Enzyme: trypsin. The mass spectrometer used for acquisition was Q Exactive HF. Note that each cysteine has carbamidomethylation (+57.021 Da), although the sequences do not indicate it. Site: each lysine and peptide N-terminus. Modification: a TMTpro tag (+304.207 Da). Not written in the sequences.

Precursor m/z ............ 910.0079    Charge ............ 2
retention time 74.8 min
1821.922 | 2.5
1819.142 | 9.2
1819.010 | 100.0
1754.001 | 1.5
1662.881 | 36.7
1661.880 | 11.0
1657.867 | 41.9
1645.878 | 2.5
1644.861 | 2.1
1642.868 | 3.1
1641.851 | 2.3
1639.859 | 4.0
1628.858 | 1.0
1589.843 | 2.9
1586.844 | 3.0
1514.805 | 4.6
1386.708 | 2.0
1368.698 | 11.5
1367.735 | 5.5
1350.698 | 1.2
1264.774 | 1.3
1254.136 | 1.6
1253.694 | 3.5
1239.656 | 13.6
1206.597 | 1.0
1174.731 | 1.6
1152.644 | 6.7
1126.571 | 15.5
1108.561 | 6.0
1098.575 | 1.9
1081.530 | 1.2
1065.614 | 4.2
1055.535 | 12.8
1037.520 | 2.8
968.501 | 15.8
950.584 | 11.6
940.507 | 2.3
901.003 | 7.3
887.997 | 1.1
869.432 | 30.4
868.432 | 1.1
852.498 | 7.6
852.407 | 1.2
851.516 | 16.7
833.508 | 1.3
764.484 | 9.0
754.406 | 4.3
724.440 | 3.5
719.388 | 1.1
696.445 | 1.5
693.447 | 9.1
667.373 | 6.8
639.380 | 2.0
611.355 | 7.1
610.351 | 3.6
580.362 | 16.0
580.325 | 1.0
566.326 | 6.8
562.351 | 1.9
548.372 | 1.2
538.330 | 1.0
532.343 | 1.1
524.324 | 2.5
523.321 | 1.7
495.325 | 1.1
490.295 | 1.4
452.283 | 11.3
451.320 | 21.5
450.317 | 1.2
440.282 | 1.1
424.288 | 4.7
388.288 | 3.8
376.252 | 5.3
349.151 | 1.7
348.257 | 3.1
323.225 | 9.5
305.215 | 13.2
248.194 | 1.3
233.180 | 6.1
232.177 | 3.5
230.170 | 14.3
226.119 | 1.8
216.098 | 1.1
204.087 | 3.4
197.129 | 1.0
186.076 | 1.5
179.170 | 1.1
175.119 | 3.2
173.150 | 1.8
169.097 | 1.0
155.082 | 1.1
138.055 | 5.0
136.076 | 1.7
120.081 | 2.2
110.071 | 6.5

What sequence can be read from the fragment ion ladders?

The precursor ion at m/z 910.0079 carries charge 2+, so its neutral mass is 1818.001 Da.

y-ion ladder, read starting at the C-terminus, from H2O plus a proton (19.018):
y1 451.320: +432.302 = K(+304.21)
y2 580.362: +129.042 = E
y3 693.447: +113.085 = L/I
y4 764.484: +71.037 = A
y5 851.516: +87.032 = S
y6 950.584: +99.068 = V
y7 1065.614: +115.030 = D
y8 1152.644: +87.030 = S
y9 1253.694: +101.050 = T
y10 1367.735: +114.041 = N
Subtract the last y ion from the whole peptide (MH+): 451.27 = F with the terminal +304.21

Starting from a proton (1.007), the b series reads from the N-terminus:
b1 452.283: +451.276 = F with the terminal +304.21
b2 566.326: +114.043 = N
b3 667.373: +101.047 = T
b4 754.406: +87.033 = S
b5 869.432: +115.026 = D
b6 968.501: +99.069 = V
b7 1055.535: +87.034 = S
b8 1126.571: +71.036 = A
b9 1239.656: +113.085 = L/I
b10 1368.698: +129.042 = E
MH+ - H2O - last b ion: 432.30 = K(+304.21)

The match is the peptide FNTSDVSAIEK. Its calculated mass is 1818.002 Da. The mass differences alone cannot distinguish L from I.

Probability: 99%
Peak labels:
mz,ion
451.320,y(1)
580.362,y(2)
693.447,y(3)
764.484,y(4)
851.516,y(5)
950.584,y(6)
1065.614,y(7)
1152.644,y(8)
1253.694,y(9)
1367.735,y(10)
452.283,b(1)
566.326,b(2)
667.373,b(3)
754.406,b(4)
869.432,b(5)
968.501,b(6)
1055.535,b(7)
1126.571,b(8)
1239.656,b(9)
1368.698,b(10)
562.351,y(2)-H2O
833.508,y(5)-H2O
852.407,b(5)-NH3
1037.520,b(7)-H2O
1108.561,b(8)-H2O
1350.698,b(10)-H2O
424.288,a(1)
538.330,a(2)
639.380,a(3)
940.507,a(6)
1098.575,a(8)
901.003,precursor-H2O++
1819.010,precursor
216.098,int NT
120.081,Imm-F
305.215,tag ion